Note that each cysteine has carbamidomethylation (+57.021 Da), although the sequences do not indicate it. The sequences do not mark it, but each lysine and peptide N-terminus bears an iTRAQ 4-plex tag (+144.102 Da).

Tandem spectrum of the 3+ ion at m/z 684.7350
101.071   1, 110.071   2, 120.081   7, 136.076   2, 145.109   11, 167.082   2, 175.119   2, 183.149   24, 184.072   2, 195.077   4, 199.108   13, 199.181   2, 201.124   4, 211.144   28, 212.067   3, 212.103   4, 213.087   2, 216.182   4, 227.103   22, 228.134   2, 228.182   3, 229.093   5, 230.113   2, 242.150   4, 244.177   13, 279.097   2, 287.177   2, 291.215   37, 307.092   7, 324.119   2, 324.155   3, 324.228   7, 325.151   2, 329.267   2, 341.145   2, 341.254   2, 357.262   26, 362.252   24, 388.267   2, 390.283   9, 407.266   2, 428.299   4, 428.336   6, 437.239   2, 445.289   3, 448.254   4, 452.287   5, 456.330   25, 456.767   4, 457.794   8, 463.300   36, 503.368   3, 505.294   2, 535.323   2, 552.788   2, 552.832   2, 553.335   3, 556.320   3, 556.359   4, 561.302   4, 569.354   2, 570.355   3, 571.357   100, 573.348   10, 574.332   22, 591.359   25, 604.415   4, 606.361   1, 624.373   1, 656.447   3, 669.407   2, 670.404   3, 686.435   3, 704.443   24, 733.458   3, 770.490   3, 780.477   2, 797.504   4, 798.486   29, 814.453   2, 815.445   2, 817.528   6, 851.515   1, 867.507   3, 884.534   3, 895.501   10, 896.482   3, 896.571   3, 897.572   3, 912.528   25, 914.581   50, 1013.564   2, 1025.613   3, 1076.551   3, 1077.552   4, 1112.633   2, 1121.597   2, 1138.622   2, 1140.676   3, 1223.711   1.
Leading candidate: VLVDINNPEPLIQTAK
Certainty: 99%
Molecular formula: C87[13C]6H158N22[15N]2O27; Precursor mass error: -1.9 ppm; Bond coverage: 13 of 15; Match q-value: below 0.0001; Protein match: T-complex protein 1 subunit epsilon (Cct5, P80316); Position in protein: 155-170; Neutral mass: 2051.183 Da; Residues whose order the peaks leave open: I5-N6, P8-E9
Identified fragments: 101.071 [imm Q], 145.109 [tag ion], 183.149 [int(PL-CO)], 199.108 [int(PE-CO)], 211.144 [int(PL)], 212.103 [int(NP)], 216.182 [a1], 227.103 [int(PE)], 228.134 [int(IN)], 229.093 [int(NN)], 230.113 [int(QT)], 242.150 [int(IQ)], 244.177 [b1], 287.177 [y4-H2O++], 291.215 [y1], 324.155 [int(PEP)], 324.228 [int(PLI)], 329.267 [a2], 341.145 [int(NPE)], 357.262 [b2], 362.252 [y2], 428.336 [a3], 437.239 [int(PEPL)], 445.289 [y3-H2O], 452.287 [int(PLIQ)], 456.330 [b3], 457.794 [y7++], 463.300 [y3], 553.335 [int(PLIQT)], 571.357 [b4], 573.348 [y4-H2O], 574.332 [y4-NH3], 591.359 [y4], 624.373 [int(PLIQTA)], 686.435 [y5-H2O], 704.443 [y5], 770.490 [a6], 780.477 [b6-H2O], 798.486 [b6], 817.528 [y6], 884.534 [a7], 895.501 [b7-NH3], 896.571 [y7-H2O], 897.572 [y7-H2O iso1], 912.528 [b7], 914.581 [y7], 1025.613 [y8-H2O], 1121.597 [b9-NH3], 1138.622 [b9], 1140.676 [y9]

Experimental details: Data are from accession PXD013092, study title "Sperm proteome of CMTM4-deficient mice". Organism of origin: Mus musculus. Recorded for this sample: material: sperm; itraq mix: Cmtm4 knockout and wild type. Digestion: trypsin. Data acquired on Q Exactive.